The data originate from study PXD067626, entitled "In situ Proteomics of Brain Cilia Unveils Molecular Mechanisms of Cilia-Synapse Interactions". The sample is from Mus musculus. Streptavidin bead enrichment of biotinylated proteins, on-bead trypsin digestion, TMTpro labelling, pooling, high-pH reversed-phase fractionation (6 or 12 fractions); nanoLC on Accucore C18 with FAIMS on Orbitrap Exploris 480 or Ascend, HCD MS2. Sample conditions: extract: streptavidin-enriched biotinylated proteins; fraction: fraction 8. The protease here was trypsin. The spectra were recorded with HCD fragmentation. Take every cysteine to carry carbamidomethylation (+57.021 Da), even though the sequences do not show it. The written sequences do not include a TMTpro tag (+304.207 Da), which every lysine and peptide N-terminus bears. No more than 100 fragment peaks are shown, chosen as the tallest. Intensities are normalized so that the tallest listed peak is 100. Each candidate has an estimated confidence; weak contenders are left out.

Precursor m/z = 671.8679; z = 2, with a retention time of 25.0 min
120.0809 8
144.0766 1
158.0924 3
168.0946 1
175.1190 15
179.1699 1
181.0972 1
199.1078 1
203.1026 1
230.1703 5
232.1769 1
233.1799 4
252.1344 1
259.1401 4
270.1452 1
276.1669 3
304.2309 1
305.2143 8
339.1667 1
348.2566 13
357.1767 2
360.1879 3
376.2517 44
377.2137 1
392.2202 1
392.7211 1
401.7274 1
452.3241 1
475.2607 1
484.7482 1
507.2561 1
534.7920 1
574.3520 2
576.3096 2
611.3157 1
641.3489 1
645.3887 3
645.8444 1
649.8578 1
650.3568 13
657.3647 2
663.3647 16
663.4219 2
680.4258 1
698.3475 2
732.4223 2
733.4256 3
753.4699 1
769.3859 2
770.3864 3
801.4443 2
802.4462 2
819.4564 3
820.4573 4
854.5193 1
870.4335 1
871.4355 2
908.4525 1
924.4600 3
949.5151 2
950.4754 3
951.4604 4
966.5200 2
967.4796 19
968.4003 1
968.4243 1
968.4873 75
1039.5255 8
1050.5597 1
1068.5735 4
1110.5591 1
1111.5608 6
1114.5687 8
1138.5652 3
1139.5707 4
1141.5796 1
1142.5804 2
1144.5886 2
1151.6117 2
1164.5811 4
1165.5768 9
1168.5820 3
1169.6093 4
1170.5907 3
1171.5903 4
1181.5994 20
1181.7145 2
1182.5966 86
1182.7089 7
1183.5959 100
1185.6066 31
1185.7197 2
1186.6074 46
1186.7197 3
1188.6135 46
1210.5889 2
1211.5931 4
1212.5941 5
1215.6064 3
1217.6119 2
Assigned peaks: [(120.0809, "F immonium"), (158.0924, "y1-17"), (175.1190, "y1"), (252.1344, "int. PTA-18"), (259.1401, "y2-17"), (270.1452, "int. PTA"), (276.1669, "y2"), (305.2143, "cleaved tag"), (348.2566, "a1"), (357.1767, "int. PTAS"), (360.1879, "y3-17"), (376.2517, "b1"), (377.2137, "y3"), (507.2561, "y4-17"), (574.3520, "b3"), (611.3157, "y5"), (645.3887, "b4"), (698.3475, "y6"), (732.4223, "b5"), (769.3859, "y7"), (801.4443, "b6-18"), (802.4462, "b6-18+i"), (819.4564, "b6"), (870.4335, "y8"), (966.5200, "b7"), (967.4796, "y9")]
Top candidate: APTASSFTTR (99%)
Elemental formula: C52[13C]7H96N14[15N]2O19; Calculated monoisotopic mass: 1341.7213 Da; Error: -0.1 ppm; Cleavages seen: 9 of 9; Neutral mass: 1341.721 Da